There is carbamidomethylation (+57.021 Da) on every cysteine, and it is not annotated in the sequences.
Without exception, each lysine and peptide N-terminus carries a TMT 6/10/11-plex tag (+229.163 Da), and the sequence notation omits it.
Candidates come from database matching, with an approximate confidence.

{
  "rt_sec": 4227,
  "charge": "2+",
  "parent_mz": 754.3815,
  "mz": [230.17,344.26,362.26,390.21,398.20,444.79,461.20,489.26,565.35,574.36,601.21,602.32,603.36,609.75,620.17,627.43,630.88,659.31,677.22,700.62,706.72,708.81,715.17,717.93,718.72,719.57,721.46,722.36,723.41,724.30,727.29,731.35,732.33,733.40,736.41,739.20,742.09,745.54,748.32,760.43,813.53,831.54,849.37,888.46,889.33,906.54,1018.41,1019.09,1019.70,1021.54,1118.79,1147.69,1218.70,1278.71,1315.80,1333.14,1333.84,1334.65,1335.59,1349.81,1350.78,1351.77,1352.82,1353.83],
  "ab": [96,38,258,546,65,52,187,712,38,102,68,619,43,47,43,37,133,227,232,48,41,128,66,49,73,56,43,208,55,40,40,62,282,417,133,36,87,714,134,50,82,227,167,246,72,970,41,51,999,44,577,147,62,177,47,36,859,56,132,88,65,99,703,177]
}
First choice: CVIGTAGMQADR
Probability correct: 0.99
Modifications: only the fixed ones | Calculated monoisotopic mass: 1506.7486 Da | Matched intensity: 70% | Residues the ladder does not order: M8-Q9
Annotation:
| m/z | ion |
|---|---|
| 1019.70 | y10+ |
| 906.54 | y9+ |
| 1333.84 | b11+ |
| 745.54 | precursor-H2O++ |
| 489.26 | y4+ or b2+ |
| 602.32 | b3+ |
| 1118.79 | y11+ |
| 390.21 | b1+ |
| 732.33 | a5+ |
| 362.26 | a1+ |
| 888.46 | b7+ |
| 677.22 | y6+ |
| 659.31 | b4+ |
| 831.54 | b6+ |
| 461.20 | a2+ |
| 849.37 | y8+ |
| 1147.69 | b9+ |
| 748.32 | y7+ |
| 574.36 | a3+ |
| 813.53 | b6-H2O+ |
| 1218.70 | b10+ |
| 731.35 | y7-NH3+ |
| 1334.65 | b11+ 13C |
| 760.43 | b5+ |
| 1315.80 | b11-H2O+ |
| 620.17 | y5+ |
| 344.26 | y3-NH3+ |

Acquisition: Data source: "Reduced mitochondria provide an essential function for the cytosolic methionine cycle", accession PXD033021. Origin (species): Paratrimastix pyriformis. Sample details: material: cells; tmt channels: differential centrifugation subcellular fractions (LOPIT). Peptides were generated by digestion with trypsin. MS instrument: Orbitrap Fusion | fragmentation: CID. Fragment tolerance: 0.5 m/z.